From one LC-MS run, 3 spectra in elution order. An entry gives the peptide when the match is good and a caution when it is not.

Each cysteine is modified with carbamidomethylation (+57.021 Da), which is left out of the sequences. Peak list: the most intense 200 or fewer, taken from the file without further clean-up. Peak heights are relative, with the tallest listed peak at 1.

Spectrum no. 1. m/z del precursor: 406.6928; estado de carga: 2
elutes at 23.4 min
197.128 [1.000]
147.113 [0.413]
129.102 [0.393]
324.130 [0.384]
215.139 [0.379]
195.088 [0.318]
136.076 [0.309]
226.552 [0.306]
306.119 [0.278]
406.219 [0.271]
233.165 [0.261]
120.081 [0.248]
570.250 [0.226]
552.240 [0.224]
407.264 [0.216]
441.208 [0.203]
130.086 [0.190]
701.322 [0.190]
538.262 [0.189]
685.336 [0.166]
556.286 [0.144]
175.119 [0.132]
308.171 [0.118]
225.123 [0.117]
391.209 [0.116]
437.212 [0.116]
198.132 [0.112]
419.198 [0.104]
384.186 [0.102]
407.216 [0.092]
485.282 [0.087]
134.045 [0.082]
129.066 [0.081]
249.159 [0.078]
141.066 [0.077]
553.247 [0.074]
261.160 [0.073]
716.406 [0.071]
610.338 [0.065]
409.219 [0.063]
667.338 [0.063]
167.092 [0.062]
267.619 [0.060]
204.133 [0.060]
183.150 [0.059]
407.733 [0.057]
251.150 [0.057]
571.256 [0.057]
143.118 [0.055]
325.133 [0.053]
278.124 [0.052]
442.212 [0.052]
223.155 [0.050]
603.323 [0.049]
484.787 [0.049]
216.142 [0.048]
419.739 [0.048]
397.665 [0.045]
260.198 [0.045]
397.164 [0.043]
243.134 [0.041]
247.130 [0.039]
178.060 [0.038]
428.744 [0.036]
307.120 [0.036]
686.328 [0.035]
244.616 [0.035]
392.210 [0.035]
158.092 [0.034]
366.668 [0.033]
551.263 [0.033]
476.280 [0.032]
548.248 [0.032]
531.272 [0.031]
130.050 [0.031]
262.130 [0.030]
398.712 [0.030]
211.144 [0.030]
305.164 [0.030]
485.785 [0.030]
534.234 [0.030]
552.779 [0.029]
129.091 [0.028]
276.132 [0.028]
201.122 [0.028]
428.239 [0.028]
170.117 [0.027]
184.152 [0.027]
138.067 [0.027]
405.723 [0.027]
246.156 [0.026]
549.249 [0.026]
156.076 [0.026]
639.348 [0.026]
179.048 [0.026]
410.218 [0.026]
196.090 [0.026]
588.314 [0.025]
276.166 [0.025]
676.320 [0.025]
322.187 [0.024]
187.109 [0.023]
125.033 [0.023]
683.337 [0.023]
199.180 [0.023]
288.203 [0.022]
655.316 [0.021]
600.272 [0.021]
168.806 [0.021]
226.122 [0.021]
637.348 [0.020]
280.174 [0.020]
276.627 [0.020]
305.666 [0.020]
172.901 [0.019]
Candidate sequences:
* ELEGHID - 0.90
Elemental formula: C34H53N9O14; Intensity explained: 16%
Annotated peaks: [(134.045, "y1"), (215.139, "a2"), (216.142, "a2 iso1"), (225.123, "b2-H2O"), (243.134, "b2"), (247.130, "y2"), (276.627, "y5-H2O++"), (384.186, "y3"), (441.208, "y4"), (442.212, "y4 iso1"), (548.248, "b5-H2O"), (552.240, "y5-H2O"), (553.247, "y5-H2O iso1"), (570.250, "y5"), (571.256, "y5 iso1"), (683.337, "y6")]

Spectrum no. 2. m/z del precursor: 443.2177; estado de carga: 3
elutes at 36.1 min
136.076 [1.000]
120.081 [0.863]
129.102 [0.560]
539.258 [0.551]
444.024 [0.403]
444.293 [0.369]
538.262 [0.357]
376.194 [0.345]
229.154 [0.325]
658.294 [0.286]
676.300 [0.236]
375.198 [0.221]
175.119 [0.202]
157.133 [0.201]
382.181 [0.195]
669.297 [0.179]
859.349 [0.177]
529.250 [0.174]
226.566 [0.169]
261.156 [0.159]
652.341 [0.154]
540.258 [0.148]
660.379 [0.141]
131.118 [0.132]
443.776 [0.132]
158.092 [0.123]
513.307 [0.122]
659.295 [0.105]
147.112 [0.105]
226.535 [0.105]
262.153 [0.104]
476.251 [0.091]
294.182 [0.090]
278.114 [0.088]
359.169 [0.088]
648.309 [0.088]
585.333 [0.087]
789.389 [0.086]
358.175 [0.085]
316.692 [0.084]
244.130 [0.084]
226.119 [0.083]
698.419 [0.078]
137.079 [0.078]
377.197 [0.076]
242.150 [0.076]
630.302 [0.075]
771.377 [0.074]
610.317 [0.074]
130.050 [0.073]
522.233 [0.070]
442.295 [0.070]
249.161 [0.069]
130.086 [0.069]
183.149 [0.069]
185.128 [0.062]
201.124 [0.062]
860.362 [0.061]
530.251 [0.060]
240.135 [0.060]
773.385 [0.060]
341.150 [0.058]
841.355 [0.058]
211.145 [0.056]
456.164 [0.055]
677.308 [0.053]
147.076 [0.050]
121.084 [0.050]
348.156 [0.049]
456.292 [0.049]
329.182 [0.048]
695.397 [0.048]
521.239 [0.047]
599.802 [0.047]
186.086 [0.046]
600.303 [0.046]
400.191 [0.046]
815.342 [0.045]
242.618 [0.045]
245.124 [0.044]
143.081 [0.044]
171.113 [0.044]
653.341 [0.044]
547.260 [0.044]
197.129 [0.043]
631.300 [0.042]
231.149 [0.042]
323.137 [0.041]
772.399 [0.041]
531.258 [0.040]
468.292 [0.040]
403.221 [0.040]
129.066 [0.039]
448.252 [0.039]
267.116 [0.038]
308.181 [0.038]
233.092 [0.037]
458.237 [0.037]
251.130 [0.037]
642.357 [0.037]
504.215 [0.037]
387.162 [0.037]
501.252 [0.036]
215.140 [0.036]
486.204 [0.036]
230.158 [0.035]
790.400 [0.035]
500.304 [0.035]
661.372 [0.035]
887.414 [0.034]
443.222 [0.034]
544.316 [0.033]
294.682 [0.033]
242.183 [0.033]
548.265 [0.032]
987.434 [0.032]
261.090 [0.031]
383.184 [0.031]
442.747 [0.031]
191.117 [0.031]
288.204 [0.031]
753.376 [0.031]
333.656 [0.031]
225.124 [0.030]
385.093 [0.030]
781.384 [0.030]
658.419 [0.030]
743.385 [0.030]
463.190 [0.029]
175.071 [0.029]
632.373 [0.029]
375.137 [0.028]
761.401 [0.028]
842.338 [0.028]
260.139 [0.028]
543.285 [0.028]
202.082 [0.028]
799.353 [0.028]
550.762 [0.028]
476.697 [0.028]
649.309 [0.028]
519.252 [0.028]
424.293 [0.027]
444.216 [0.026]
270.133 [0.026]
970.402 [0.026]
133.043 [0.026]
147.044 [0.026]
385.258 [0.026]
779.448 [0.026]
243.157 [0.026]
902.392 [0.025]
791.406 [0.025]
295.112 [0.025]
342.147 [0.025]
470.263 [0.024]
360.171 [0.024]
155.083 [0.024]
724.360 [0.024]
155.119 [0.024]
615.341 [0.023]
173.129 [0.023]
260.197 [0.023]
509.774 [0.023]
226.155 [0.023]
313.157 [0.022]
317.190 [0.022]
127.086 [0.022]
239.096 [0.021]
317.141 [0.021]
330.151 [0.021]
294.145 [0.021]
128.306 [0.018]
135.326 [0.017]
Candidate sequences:
* ENRFELYNSR - 0.99
Elemental formula: C57H86N18O19; Intensity explained: 41%
Annotated peaks: [(120.081, "imm F"), (121.084, "imm F iso1"), (136.076, "imm Y"), (137.079, "imm Y iso1"), (158.092, "y1-NH3"), (175.119, "y1"), (202.082, "int NS"), (245.124, "y2-NH3"), (262.153, "y2"), (270.133, "y4++"), (278.114, "int YN"), (359.169, "y3-NH3"), (360.171, "y3-NH3 iso1"), (376.194, "y3"), (377.197, "y3 iso1"), (382.181, "b3-H2O"), (383.184, "b3-H2O iso1"), (400.191, "b3"), (521.239, "y4-H2O"), (522.233, "y4-NH3"), (529.250, "b4-H2O"), (530.251, "b4-H2O iso1"), (531.258, "b4-H2O iso2"), (539.258, "y4"), (540.258, "y4 iso1"), (547.260, "b4"), (548.265, "b4 iso1"), (599.802, "y9++"), (600.303, "y9++ iso1"), (648.309, "a5"), (649.309, "a5 iso1"), (652.341, "y5"), (653.341, "y5 iso1"), (658.294, "b5-H2O"), (659.295, "b5-H2O iso1"), (676.300, "b5"), (677.308, "b5 iso1"), (771.377, "b6-H2O"), (781.384, "y6"), (789.389, "b6"), (790.400, "b6 iso1"), (791.406, "b6 iso2")]

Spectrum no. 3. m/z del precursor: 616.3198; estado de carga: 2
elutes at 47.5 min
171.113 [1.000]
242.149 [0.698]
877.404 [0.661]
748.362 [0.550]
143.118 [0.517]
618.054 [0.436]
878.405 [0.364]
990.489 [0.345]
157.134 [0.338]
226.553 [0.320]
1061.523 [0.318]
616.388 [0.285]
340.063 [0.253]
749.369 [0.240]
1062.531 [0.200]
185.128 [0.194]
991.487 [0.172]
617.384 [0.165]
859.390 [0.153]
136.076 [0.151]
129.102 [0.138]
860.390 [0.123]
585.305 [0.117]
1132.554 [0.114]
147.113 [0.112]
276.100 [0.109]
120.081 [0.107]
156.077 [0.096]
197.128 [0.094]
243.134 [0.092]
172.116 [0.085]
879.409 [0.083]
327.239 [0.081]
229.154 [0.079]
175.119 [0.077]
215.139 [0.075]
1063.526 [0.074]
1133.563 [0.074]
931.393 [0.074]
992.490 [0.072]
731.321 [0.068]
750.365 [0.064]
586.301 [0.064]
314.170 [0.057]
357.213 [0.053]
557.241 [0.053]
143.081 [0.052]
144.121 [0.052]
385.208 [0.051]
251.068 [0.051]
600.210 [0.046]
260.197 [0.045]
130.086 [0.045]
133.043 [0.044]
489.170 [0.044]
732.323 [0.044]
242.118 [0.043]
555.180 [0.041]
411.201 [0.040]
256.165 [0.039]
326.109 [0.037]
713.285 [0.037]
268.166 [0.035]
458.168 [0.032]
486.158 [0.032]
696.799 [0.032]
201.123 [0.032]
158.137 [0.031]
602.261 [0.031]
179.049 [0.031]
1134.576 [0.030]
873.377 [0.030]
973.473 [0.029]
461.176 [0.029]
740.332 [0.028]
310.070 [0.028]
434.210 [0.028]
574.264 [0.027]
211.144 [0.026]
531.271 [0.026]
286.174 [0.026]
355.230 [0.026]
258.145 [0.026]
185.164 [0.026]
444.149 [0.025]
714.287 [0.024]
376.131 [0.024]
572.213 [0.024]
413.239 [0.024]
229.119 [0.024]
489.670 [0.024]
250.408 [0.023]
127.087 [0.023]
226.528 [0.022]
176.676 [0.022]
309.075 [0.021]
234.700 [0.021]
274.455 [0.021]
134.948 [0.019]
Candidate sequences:
* VAALEYNGGN(-nh3)IK - 0.55
* VAALEYN(-nh3)GGNIK - 0.15
* anything else - 0.30
Annotated peaks under the best match: [(129.102, "y1-H2O"), (130.086, "y1-NH3"), (136.076, "imm Y"), (143.081, "int AA"), (143.118, "a2"), (144.121, "a2 iso1"), (147.113, "y1"), (157.134, "int AL-CO"), (158.137, "int AL-CO iso1"), (171.113, "b2"), (172.116, "b2 iso1"), (185.128, "int AL"), (215.139, "int LE-CO"), (242.149, "b3"), (243.134, "int LE"), (256.165, "int AAL"), (260.197, "y2"), (314.170, "int ALE"), (326.109, "int NGGN(-nh3)"), (327.239, "a4"), (355.230, "b4"), (357.213, "y3"), (385.208, "int AALE"), (531.271, "y10++"), (585.305, "y6"), (748.362, "y7"), (749.369, "y7 iso1"), (859.390, "y8-H2O"), (860.390, "y8-H2O iso1"), (877.404, "y8"), (878.405, "y8 iso1"), (879.409, "y8 iso2"), (990.489, "y9"), (991.487, "y9 iso1"), (992.490, "y9 iso2"), (1061.523, "y10"), (1062.531, "y10 iso1"), (1063.526, "y10 iso2"), (1132.554, "y11"), (1133.563, "y11 iso1"), (1134.576, "y11 iso2")]

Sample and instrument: Taxonomy: Fervidobacterium changbaicum. Sample conditions: strain: CBS-1; genome: CP026721. Protease for the digest: trypsin. The instrument used was Orbitrap Exploris 480.